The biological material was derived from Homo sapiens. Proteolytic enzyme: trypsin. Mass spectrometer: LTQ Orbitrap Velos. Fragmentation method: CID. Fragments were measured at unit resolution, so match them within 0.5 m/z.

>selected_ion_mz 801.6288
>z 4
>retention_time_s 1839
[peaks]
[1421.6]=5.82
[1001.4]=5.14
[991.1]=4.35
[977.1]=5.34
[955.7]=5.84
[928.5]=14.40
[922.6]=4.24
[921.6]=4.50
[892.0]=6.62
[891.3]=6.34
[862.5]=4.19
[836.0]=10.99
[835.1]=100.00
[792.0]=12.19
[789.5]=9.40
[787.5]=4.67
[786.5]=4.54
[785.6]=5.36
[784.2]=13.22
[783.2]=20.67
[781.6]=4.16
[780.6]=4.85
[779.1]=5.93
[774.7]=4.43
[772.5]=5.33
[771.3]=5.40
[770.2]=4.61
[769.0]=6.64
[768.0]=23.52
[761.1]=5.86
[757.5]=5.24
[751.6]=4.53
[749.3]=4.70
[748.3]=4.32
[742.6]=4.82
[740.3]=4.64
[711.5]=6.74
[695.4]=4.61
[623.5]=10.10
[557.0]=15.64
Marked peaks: 835.1 -> y15^2, 557.0 -> y15^3, 955.7 -> y17^2, 928.5 -> y25^3, 748.3 -> b7, 1421.6 -> b13, 768.0 -> b14^2
Peptide call: AAMFPETLDEGMQIPSTQFDAAHPTNVQR as its M+1 isotope
Assignment confidence: 80%